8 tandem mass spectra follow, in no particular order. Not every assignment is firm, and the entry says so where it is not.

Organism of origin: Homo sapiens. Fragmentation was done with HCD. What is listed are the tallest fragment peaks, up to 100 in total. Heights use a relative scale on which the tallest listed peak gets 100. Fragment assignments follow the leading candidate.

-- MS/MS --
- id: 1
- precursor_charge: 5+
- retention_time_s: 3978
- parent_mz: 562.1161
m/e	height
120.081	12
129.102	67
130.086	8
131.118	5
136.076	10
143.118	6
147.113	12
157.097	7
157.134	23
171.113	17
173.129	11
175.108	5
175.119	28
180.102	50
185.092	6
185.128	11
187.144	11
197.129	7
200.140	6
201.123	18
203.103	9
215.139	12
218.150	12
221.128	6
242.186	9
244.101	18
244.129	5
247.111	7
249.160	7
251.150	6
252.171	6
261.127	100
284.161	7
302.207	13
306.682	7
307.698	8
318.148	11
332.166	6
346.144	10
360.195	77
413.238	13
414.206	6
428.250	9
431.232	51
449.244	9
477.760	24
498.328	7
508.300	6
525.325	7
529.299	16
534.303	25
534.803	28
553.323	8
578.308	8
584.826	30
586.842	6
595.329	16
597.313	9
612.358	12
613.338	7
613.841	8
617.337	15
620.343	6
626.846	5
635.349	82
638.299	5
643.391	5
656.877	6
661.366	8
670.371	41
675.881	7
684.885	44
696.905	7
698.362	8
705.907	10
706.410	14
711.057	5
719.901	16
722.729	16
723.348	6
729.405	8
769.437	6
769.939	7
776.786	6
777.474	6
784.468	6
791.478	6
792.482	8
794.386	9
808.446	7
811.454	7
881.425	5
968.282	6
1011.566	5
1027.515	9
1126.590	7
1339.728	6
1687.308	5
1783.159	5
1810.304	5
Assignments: 175.119 [y1], 525.325 [y4], 612.358 [y5], 306.682 [y5^2+], 413.238 [y7^2+], 477.760 [y8^2+], 534.303 [y9^2+], 584.826 [y10^2+], 635.349 [y11^2+], 684.885 [y12^2+], 185.128 [b2], 428.250 [b4], 529.299 [b5], 1339.728 [b13], 670.371 [b13^2+], 719.901 [b14^2+], 769.437 [b15^2+], 661.366 [b19^3+], 508.300 [y4-NH3], 595.329 [y5-NH3], 808.446 [y7-NH3], 675.881 [y12-H2O^2+], 811.454 [b16-NH3^2+], 157.134 [a2], 284.161 [internal VSP], 534.803 [y9^2+ isotope], 769.939 [b15^2+ isotope]
Possible peptides:
1. ALKDTLTSRPAQGVVTTLENVSPPRR (99%)
Source protein: Fibronectin (FN1, P02751)

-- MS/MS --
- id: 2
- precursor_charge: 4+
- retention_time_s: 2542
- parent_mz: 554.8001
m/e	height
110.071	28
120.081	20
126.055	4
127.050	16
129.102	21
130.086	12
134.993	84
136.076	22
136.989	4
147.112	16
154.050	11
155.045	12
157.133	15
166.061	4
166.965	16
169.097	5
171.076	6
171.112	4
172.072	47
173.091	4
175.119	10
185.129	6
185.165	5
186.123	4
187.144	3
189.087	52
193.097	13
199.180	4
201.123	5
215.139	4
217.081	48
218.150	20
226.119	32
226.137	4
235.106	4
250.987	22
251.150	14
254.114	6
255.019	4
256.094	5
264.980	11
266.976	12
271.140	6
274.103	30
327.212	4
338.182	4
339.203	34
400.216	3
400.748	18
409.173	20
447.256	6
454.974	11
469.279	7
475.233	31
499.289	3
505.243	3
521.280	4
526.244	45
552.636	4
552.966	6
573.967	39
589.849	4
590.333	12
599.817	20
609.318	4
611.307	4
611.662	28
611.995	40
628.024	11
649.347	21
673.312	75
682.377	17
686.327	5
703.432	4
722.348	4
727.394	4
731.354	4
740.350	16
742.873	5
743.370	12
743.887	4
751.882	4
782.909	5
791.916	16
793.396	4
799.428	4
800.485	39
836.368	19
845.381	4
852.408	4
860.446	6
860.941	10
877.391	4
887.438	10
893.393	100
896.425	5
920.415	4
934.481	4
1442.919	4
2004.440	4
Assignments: 147.112 [y1], 218.150 [y2], 703.432 [y7], 800.485 [y8], 400.748 [y8^2+], 469.279 [y9^2+], 589.849 [y11^2+], 727.394 [y13^2+], 791.916 [y14^2+], 860.446 [y15^2+], 573.967 [y15^3+], 611.662 [y16^3+], 649.347 [y17^3+], 682.377 [y18^3+], 172.072 [b2], 271.140 [b3], 129.102 [y1-H2O], 130.086 [y1-NH3], 201.123 [y2-NH3], 782.909 [y14-H2O^2+], 155.045 [b2-NH3], 254.114 [b3-NH3], 934.481 [b17-H2O^2+], 110.071 [imm. H], 611.995 [y16^3+ isotope], 860.941 [y15^2+ isotope]
Possible peptides:
1. GNVLLHEM[+15.9949]QIQHPTASLIAK (99%)
Source protein: T-complex protein 1 subunit zeta (CCT6A, P40227)

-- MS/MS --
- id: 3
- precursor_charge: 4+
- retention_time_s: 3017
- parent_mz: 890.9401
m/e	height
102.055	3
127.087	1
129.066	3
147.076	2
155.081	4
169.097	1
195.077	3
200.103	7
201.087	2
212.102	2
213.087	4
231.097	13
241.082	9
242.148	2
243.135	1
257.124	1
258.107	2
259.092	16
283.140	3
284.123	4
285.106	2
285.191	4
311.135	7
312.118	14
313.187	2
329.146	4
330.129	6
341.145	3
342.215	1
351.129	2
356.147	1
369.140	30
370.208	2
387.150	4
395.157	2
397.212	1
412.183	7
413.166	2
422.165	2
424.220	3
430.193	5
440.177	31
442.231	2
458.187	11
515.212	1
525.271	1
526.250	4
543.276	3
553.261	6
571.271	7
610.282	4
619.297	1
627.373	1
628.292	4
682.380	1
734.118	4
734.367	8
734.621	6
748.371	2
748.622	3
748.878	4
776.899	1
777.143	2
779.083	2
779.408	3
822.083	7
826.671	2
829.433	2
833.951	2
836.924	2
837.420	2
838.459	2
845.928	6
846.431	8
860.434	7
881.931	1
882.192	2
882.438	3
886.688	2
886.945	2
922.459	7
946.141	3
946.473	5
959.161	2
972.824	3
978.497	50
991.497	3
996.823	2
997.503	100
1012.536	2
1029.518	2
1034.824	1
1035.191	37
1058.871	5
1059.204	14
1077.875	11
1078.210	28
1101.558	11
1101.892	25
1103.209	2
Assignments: 1012.536 [y9], 779.083 [y20^3+], 822.083 [y21^3+], 860.434 [y22^3+], 922.459 [y23^3+], 946.141 [y24^3+], 978.497 [y25^3+], 997.503 [y26^3+], 1035.191 [y27^3+], 1058.871 [y28^3+], 1077.875 [y29^3+], 1101.558 [y30^3+], 259.092 [b2], 330.129 [b3], 387.150 [b4], 458.187 [b5], 571.271 [b6], 628.292 [b7], 241.082 [b2-H2O], 312.118 [b3-H2O], 369.140 [b4-H2O], 440.177 [b5-H2O], 553.261 [b6-H2O], 610.282 [b7-H2O], 102.055 [a1], 231.097 [a2], 430.193 [a5], 543.276 [a6], 886.688 [precursor-NH3^4+], 127.087 [internal GP-CO], 129.066 [internal AG], 155.081 [internal GP], 169.097 [internal PA], 200.103 [internal AGA], 201.087 [internal EA], 242.148 [internal QL], 258.107 [internal EAG], 313.187 [internal AGAL], 329.146 [internal EAGA], 886.945 [precursor-NH3^4+ isotope], 946.473 [y24^3+ isotope], 1059.204 [y28^3+ isotope], 1078.210 [y29^3+ isotope], 1101.892 [y30^3+ isotope]
Possible peptides:
1. EEAGALGPAWDESQLRSYSFPTRPIPRLSQSD (90%)
Source protein: Hypoxia-inducible factor 1-alpha inhibitor (HIF1AN, Q9NWT6)

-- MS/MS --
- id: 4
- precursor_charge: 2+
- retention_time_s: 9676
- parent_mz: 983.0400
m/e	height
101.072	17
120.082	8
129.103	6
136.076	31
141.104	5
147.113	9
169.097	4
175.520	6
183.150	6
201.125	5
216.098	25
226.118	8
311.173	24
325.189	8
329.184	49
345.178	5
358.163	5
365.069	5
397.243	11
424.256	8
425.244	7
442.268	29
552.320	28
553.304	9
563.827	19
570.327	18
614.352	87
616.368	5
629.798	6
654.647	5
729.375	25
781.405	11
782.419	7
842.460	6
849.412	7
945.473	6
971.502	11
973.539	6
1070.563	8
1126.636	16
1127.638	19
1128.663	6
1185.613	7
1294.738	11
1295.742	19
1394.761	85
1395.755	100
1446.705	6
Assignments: 147.113 [y1], 614.352 [y5], 729.375 [y6], 842.460 [y7], 971.502 [y8], 1070.563 [y9], 1185.613 [y10], 1395.755 [y12], 216.098 [b2], 329.184 [b3], 442.268 [b4], 570.327 [b5], 129.103 [y1-H2O], 311.173 [b3-H2O], 424.256 [b4-H2O], 425.244 [b4-NH3], 552.320 [b5-H2O], 553.304 [b5-NH3], 101.072 [a1], 201.125 [internal SL], 226.118 [internal QP], 358.163 [internal EID]
Possible peptides:
1. QSLLQPLN[+0.9840]VEIDPEIQK (45%)
2. QSLLQPLNVEIDPEIQK selected as M+1 (45%)
Source protein: Keratin, type II cytoskeletal 1 (KRT1, P04264)

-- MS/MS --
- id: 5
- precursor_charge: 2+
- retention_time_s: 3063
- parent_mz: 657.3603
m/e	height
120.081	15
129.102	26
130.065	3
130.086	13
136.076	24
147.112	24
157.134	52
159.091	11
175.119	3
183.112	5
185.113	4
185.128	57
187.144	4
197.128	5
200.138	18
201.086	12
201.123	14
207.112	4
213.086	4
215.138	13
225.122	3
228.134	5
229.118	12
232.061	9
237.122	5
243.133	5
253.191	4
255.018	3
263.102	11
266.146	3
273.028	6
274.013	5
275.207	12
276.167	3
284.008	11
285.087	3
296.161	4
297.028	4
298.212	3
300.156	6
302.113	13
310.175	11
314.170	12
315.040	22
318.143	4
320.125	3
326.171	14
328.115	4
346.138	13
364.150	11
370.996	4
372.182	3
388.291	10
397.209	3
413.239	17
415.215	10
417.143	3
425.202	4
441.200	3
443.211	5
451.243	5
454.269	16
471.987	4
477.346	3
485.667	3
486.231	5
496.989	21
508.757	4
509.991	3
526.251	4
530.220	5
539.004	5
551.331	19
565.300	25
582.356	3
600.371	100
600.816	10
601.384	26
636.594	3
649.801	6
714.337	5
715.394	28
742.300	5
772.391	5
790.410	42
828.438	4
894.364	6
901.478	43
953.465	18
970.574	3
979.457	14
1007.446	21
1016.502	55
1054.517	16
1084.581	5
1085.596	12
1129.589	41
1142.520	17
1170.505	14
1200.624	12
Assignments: 147.112 [y1], 275.207 [y2], 388.291 [y3], 600.371 [y5], 715.394 [y6], 901.478 [y7], 451.243 [y7^2+], 1016.502 [y8], 508.757 [y8^2+], 1129.589 [y9], 565.300 [y9^2+], 1200.624 [y10], 600.816 [y10^2+], 185.128 [b2], 298.212 [b3], 413.239 [b4], 129.102 [y1-H2O], 130.086 [y1-NH3], 582.356 [y5-H2O], 157.134 [a2], 201.123 [internal LD-CO], 213.086 [internal DP], 229.118 [internal LD], 300.156 [internal ALD], 302.113 [internal DW], 326.171 [internal PDL], 328.115 [internal DPD], 417.143 [internal DWD], 441.200 [internal DPDL], 454.269 [internal PDLK], 486.231 [internal ALDW], 530.220 [internal LDWD], 159.091 [imm. W]
Possible peptides:
1. LALDWDPDLKK (99%)
Source protein: Ubiquitin carboxyl-terminal hydrolase 15 (USP15, Q9Y4E8)

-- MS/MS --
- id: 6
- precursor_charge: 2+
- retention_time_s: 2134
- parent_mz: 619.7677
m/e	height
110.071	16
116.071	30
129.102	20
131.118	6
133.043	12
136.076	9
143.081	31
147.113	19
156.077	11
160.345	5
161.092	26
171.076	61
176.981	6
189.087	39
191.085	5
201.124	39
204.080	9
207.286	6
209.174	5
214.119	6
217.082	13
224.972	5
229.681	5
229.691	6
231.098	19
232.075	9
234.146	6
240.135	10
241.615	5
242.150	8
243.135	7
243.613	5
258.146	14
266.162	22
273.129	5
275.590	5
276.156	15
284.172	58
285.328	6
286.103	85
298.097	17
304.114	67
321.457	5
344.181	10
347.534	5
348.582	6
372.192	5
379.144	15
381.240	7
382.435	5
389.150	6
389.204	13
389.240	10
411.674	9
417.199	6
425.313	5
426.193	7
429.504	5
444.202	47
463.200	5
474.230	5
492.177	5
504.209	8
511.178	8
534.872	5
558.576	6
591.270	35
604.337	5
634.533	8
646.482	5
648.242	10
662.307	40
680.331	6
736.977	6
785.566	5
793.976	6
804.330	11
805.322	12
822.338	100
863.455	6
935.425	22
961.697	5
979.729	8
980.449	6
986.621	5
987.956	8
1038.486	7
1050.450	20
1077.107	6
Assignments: 147.113 [y1], 284.172 [y2], 444.202 [y3], 591.270 [y4], 662.307 [y5], 822.338 [y6], 411.674 [y6^2+], 935.425 [y7], 1050.450 [y8], 189.087 [b2], 304.114 [b3], 417.199 [b4], 129.102 [y1-H2O], 266.162 [y2-H2O], 426.193 [y3-H2O], 171.076 [b2-H2O], 286.103 [b3-H2O], 161.092 [a2], 389.204 [a4], 204.080 [internal C[+57.0215]A-CO], 217.082 [internal TD], 232.075 [internal C[+57.0215]A], 298.097 [internal C[+57.0215]H], 379.144 [internal C[+57.0215]AF], 389.150 [internal DIC[+57.0215]], 110.071 [imm. H], 133.043 [imm. C(cam)]
Possible peptides:
1. STDIC[+57.0215]AFC[+57.0215]HK (99%)
Source protein: Filamin-binding LIM protein 1 (FBLIM1, Q8WUP2)

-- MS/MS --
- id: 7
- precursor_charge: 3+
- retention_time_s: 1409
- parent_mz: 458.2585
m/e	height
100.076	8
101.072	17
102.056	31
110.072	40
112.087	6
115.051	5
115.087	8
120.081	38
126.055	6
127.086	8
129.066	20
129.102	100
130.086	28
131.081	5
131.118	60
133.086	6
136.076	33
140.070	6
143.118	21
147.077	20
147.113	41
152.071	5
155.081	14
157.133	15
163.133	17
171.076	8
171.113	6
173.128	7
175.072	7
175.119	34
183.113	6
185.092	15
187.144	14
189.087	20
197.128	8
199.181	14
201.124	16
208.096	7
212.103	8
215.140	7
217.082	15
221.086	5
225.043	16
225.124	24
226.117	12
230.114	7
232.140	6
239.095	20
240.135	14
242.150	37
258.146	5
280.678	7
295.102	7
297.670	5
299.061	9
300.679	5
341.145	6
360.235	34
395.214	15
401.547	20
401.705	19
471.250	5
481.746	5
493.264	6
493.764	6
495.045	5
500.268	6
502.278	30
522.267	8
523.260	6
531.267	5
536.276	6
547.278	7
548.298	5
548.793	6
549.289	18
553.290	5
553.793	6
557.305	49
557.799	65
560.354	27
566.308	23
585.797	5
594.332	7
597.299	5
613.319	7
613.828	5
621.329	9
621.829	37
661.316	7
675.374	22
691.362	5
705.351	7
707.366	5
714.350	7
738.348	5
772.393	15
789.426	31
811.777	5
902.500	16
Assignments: 147.113 [y1], 360.235 [y3], 560.354 [y5], 280.678 [y5^2+], 675.374 [y6], 789.426 [y7], 395.214 [y7^2+], 902.500 [y8], 502.278 [y9^2+], 566.308 [y10^2+], 242.150 [b2], 471.250 [b4], 613.828 [b11^2+], 129.102 [y1-H2O], 130.086 [y1-NH3], 772.393 [y7-NH3], 493.764 [y9-NH3^2+], 557.305 [y10-H2O^2+], 557.799 [y10-NH3^2+], 621.329 [y11-H2O^2+], 621.829 [y11-NH3^2+], 225.124 [b2-NH3], 240.135 [internal TVG-H2O], 258.146 [internal TVG], 101.072 [imm. Q], 112.087 [imm. R-NH3]
Possible peptides:
1. LQQTLNDTVGRK (99%)
Source protein: Hypoxia-inducible factor 1-alpha inhibitor (HIF1AN, Q9NWT6)

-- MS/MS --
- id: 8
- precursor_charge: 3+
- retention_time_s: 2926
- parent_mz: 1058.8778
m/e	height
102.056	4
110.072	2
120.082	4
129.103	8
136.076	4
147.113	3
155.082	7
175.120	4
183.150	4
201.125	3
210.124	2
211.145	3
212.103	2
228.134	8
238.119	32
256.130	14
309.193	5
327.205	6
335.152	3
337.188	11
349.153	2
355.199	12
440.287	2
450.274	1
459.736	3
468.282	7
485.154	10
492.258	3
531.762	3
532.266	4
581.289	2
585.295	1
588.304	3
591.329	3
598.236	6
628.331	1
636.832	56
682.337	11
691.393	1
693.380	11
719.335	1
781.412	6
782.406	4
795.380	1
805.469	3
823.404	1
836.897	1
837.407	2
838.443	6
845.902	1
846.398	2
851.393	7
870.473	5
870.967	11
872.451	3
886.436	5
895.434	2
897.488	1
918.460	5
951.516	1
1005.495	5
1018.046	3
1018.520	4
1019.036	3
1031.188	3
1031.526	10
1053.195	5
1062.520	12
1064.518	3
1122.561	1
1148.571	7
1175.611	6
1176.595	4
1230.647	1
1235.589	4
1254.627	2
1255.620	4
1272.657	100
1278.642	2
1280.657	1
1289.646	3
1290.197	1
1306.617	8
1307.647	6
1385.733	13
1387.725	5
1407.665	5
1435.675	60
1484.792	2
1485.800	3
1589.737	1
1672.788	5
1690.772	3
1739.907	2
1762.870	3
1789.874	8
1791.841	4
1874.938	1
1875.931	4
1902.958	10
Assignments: 175.120 [y1], 335.152 [y2], 581.289 [y4], 682.337 [y5], 781.412 [y6], 918.460 [y7], 459.736 [y7^2+], 1005.495 [y8], 1062.520 [y9], 531.762 [y9^2+], 1175.611 [y10], 588.304 [y10^2+], 1272.657 [y11], 636.832 [y11^2+], 1385.733 [y12], 693.380 [y12^2+], 1484.792 [y13], 1739.907 [y16], 870.473 [y16^2+], 485.154 [b4], 598.236 [b5], 851.393 [b7], 1148.571 [b10], 1235.589 [b11], 1306.617 [b12], 1435.675 [b13], 1589.737 [b15], 795.380 [b15^2+], 1690.772 [b16], 845.902 [b16^2+], 1789.874 [b17], 895.434 [b17^2+], 1902.958 [b18], 1254.627 [y11-H2O], 1255.620 [y11-NH3], 1280.657 [y24-NH3^2+], 1672.788 [b16-H2O], 836.897 [b16-H2O^2+], 886.436 [b17-H2O^2+], 1278.642 [a12], 1053.195 [precursor-NH3^3+], 155.082 [internal PG], 183.150 [internal LP-CO], 201.125 [internal SI], 211.145 [internal LP], 238.119 [internal PGT-H2O], 256.130 [internal PGT], 355.199 [internal PGTV], 468.282 [internal PGTVI], 492.258 [internal PLGSH], 591.329 [internal PLGSHV], 102.056 [imm. E], 110.072 [imm. H], 120.082 [imm. F], 846.398 [b16^2+ isotope], 1485.800 [y13 isotope]
Possible peptides:
1. [-17.0265]-QEEDLPRPSISAEPGTVIPLGSHVTFVC[+57.0215]R (99%)
Source protein: Leukocyte-associated immunoglobulin-like receptor 1 (LAIR1, Q6GTX8)